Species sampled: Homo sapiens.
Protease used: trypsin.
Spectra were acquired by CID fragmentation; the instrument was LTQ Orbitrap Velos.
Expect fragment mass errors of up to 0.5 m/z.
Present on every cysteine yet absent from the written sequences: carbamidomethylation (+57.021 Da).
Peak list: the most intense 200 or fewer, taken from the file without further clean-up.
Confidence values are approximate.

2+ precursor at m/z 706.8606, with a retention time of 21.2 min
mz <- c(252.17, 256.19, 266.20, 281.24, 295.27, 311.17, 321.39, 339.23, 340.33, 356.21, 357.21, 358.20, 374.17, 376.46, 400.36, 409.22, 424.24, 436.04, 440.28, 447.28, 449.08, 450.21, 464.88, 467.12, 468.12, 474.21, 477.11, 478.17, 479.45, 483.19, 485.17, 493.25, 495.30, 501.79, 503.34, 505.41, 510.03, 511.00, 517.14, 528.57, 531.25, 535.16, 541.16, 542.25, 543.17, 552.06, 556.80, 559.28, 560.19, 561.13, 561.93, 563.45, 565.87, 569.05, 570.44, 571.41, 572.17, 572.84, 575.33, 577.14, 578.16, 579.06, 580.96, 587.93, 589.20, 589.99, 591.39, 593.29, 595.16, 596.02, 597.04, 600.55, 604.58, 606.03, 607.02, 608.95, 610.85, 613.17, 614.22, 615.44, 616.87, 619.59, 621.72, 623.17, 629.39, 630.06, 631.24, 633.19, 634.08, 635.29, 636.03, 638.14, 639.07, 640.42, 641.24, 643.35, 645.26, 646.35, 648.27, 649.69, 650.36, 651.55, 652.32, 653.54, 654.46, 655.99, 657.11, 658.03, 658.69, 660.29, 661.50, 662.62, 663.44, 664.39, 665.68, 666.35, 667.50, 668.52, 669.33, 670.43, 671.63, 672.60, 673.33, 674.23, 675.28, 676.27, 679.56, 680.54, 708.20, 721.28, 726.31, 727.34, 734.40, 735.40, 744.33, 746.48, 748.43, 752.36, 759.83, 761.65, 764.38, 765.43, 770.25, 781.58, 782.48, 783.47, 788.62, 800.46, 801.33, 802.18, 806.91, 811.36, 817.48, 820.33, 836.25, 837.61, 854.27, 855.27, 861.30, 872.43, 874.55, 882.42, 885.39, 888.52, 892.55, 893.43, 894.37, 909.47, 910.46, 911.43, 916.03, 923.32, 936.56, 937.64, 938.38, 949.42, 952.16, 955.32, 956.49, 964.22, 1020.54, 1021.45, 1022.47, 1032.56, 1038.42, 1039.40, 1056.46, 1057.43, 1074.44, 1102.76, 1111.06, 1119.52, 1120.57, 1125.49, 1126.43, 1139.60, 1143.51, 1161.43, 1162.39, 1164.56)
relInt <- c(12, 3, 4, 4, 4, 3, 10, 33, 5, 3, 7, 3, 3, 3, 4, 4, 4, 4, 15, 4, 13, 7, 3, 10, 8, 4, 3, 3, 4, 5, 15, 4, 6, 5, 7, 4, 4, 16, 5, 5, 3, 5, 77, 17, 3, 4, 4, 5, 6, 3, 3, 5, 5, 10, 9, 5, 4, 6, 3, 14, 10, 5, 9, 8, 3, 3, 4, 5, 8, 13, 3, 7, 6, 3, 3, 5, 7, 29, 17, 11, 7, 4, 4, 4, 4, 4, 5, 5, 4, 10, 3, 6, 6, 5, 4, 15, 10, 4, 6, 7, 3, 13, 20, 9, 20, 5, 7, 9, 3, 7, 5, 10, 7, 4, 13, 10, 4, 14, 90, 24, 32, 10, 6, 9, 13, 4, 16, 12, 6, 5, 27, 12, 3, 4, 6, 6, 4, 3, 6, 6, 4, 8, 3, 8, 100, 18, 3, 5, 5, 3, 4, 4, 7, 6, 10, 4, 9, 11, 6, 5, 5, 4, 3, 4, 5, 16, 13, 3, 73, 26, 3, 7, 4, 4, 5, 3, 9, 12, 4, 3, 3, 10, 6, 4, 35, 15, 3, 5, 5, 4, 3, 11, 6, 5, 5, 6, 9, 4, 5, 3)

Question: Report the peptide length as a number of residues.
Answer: It contains 13 residues.

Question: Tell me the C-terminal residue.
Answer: Lysine (K)

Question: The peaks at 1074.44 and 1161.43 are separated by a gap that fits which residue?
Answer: The spacing of 86.99 matches serine (S), whose residue mass is 87.03.

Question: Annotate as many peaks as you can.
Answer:
y2: 252.17
y3: 339.23
y4: 440.28
y5: 541.16
y6: 669.33
y7: 782.48
y8: 910.46
y9: 1038.42
y10: 1139.60
y10^2: 570.44
b6: 631.24
b7: 744.33
b8: 872.43
b10: 1074.44
b11: 1161.43
y6-17: 652.32
y8-17: 893.43
b5-18: 485.17
b6-18: 613.17
b7-18: 726.31
b8-17: 855.27
b11-18: 1143.51
y5 isotope: 542.25
y6 isotope: 670.43
y7 isotope: 783.47
y8 isotope: 911.43
y9 isotope: 1039.40

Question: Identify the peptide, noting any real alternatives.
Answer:
#1 EGSTQQLQTTSPK(+8.01) [firm]

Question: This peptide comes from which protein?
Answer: RNA-binding protein 26 (RBM26, Q5T8P6), residues 606 to 618.